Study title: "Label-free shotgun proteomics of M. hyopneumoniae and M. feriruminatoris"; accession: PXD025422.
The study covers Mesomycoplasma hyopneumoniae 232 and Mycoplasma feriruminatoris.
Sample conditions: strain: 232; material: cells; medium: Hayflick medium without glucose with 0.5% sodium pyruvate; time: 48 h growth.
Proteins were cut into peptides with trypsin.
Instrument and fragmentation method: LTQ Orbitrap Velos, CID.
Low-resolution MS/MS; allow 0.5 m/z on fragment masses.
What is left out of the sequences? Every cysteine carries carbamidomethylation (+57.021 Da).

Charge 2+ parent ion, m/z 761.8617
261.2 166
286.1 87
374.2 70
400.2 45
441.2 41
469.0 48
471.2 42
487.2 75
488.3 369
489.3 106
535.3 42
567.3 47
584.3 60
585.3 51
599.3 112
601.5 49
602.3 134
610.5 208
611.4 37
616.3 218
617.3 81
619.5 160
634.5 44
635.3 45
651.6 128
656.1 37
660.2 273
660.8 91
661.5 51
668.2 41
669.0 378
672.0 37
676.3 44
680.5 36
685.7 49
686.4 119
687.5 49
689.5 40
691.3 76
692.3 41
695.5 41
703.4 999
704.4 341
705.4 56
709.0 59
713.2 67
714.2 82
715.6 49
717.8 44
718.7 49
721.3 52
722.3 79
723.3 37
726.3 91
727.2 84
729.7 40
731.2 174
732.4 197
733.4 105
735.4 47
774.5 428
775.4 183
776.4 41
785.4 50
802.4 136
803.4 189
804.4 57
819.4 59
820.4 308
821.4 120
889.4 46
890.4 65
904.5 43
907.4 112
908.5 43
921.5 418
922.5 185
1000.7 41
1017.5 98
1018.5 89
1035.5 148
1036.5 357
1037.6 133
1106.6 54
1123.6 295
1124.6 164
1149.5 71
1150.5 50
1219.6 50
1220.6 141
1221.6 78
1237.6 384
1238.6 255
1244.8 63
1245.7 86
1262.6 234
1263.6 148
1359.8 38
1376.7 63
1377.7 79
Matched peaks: 261.2 = y2, 374.2 = y3, 488.3 = y4, 616.3 = y5, 703.4 = y6, 774.5 = y7, 921.5 = y8, 1036.5 = y9, 1123.6 = y10, 1237.6 = y11, 619.5 = y11^2, 669.0 = y12^2, 286.1 = b3, 400.2 = b4, 487.2 = b5, 602.3 = b6, 820.4 = b8, 907.4 = b9, 1035.5 = b10, 1149.5 = b11, 1262.6 = b12, 1376.7 = b13, 471.2 = y4-17, 599.3 = y5-17, 686.4 = y6-17, 904.5 = y8-17, 1219.6 = y11-18, 1220.6 = y11-17, 584.3 = b6-18, 731.2 = b7-18, 802.4 = b8-18, 803.4 = b8-17, 889.4 = b9-18, 890.4 = b9-17, 1017.5 = b10-18, 721.3 = a7, 489.3 = y4 M+1, 617.3 = y5 M+1, 687.5 = y6-17 M+1, 704.4 = y6 M+1, 775.4 = y7 M+1, 804.4 = b8-17 M+1, 821.4 = b8 M+1, 908.5 = b9 M+1, 922.5 = y8 M+1, 1037.6 = y9 M+1, 1124.6 = y10 M+1, 1150.5 = b11 M+1, 1221.6 = y11-17 M+1, 1238.6 = y11 M+1, 1263.6 = b12 M+1
Peptide matches:
1) DAVNSDFASQNINK: high, 99%
Mods: none
Precursor mass error: +1.9 ppm
Explained intensity: 73%
Bond coverage: 12 of 13
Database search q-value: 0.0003
From protein: Uncharacterized protein (mhp539, Q600B7)
Residues: 546-559
Organism: Mesomycoplasma hyopneumoniae
Observed mass: 1521.709 Da
Order taken from the database: D1-A2